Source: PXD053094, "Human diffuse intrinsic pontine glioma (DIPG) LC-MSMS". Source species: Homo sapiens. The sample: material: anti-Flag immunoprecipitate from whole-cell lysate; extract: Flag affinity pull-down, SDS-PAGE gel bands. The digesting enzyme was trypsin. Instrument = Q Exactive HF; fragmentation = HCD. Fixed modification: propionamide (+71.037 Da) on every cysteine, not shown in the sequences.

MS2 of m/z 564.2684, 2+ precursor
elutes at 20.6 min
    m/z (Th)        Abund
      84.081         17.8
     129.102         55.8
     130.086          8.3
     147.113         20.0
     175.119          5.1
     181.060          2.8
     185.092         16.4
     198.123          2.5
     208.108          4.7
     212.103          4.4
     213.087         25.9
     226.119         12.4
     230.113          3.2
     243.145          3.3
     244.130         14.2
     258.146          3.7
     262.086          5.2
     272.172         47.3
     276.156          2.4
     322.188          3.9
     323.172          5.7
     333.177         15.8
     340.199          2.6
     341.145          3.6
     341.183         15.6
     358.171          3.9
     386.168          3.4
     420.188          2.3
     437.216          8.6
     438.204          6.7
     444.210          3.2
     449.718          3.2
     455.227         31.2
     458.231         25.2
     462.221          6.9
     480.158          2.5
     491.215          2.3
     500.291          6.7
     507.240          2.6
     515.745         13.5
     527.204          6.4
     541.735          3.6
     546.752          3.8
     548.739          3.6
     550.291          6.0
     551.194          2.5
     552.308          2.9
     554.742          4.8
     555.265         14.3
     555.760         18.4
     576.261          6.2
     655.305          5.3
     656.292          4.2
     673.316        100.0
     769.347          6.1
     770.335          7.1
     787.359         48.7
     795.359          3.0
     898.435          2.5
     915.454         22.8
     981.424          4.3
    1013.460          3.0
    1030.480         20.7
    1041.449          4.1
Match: PDKNPNEGEK [confident, 99%]
Chemical formula: C46H74N14O19
Error: -2.9 ppm
Backbone bonds with an ion: 9 of 9
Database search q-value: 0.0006
Organism: Homo sapiens
Neutral mass: 1126.522 Da
Cleavage: one end was not made by the enzyme
Order not shown by the fragments: none
Labelled peaks: 84.081 -> Imm-K-NH3; 129.102 -> y_1-H2O; 130.086 -> y_1-NH3; 147.113 -> y_1; 185.092 -> a_2; 212.103 -> internal-NP; 213.087 -> b_2; 243.145 -> internal-KN; 244.130 -> internal-DK; 258.146 -> y_2-H2O; 276.156 -> y_2; 323.172 -> b_3-H2O; 333.177 -> y_3; 340.199 -> internal-KNP; 341.145 -> internal-PNE; 341.183 -> b_3; 358.171 -> internal-DKN; 437.216 -> b_4-H2O; 438.204 -> b_4-NH3; 444.210 -> y_4-H2O; 449.718 -> y_8-NH3++; 455.227 -> b_4; 458.231 -> y_8++; 462.221 -> y_4; 491.215 -> b_9++; 507.240 -> y_9-NH3++; 515.745 -> y_9++; 555.265 -> prec-H2O++; 555.760 -> prec-NH3++; 576.261 -> y_5; 655.305 -> y_6-H2O; 656.292 -> y_6-NH3; 673.316 -> y_6; 769.347 -> y_7-H2O; 770.335 -> y_7-NH3; 787.359 -> y_7; 795.359 -> b_7; 898.435 -> y_8-NH3; 915.454 -> y_8; 981.424 -> b_9; 1013.460 -> y_9-NH3; 1030.480 -> y_9